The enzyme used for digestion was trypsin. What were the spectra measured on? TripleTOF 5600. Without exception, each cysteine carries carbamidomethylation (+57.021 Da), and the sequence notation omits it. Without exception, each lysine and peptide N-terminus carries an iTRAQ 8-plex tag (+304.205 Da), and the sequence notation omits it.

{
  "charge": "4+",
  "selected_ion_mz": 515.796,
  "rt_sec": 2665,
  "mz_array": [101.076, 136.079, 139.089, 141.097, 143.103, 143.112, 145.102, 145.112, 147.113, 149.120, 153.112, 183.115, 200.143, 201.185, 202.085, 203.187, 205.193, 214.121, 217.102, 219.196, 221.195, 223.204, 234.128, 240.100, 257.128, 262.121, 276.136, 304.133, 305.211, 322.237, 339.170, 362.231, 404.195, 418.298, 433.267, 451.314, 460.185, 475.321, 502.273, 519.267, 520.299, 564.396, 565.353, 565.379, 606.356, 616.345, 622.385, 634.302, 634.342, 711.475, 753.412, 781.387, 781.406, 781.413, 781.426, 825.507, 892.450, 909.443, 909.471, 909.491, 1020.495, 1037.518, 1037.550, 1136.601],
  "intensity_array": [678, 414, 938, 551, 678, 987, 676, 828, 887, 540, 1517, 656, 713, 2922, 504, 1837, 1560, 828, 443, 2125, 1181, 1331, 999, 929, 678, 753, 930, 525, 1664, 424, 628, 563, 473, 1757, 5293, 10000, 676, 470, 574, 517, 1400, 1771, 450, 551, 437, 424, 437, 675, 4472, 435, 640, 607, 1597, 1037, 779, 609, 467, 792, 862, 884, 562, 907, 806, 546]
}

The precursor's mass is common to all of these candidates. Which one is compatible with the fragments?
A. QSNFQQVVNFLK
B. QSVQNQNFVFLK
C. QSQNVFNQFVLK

A; QSNFQQVVNFLK.

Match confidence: very high
Interpreted peaks: y1 (451.314), y2 (564.396), y3 (711.475), y4 (825.507), b1 (433.267), b2 (520.299), b3 (634.342), b4 (781.413), b5 (909.471), b6 (1037.518), b7 (1136.601), b3-H2O (616.345), b5-NH3 (892.450), b6-NH3 (1020.495), a3 (606.356), a4 (753.412), intact tag (305.211)